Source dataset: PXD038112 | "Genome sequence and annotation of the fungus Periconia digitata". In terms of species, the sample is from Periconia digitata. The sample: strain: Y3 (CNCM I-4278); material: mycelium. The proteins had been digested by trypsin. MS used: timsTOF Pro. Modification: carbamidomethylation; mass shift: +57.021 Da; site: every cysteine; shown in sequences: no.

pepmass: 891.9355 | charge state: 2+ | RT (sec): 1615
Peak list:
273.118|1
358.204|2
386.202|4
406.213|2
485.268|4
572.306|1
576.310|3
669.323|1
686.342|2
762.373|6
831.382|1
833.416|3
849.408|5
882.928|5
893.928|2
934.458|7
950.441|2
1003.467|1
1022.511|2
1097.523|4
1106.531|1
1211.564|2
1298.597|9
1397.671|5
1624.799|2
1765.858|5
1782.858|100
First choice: ASGGIVSNYTAGEGLVCK
Confidence: 0.99
Other contenders: none
Mass error: -3.0 ppm
Matched intensity: 94%
Bond coverage: 11 of 17
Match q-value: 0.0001
From protein: Altered inheritance of mitochondria protein 24, mitochondrial (PDIGIT_LOCUS6868, A0A9W4UDP7)
Protein positions: 362-379
Protein's organism: Periconia digitata
Neutral mass: 1781.856 Da
Termini: one end was not made by the enzyme
Order not shown by the fragments: A1-S2, G12-E13, G14-L15, V16-K18
Annotated peaks: 273.118 is b4, 358.204 is a5, 386.202 is b5, 406.213 is y3, 485.268 is b6, 572.306 is b7, 576.310 is y5, 669.323 is b8-NH3, 686.342 is b8, 762.373 is y7, 831.382 is b9-H2O, 833.416 is y8, 849.408 is b9, 882.928 is precursor-H2O++, 934.458 is y9, 950.441 is b10, 1003.467 is b11-H2O, 1097.523 is y10, 1211.564 is y11, 1298.597 is y12, 1397.671 is y13, 1624.799 is y16, 1782.858 is precursor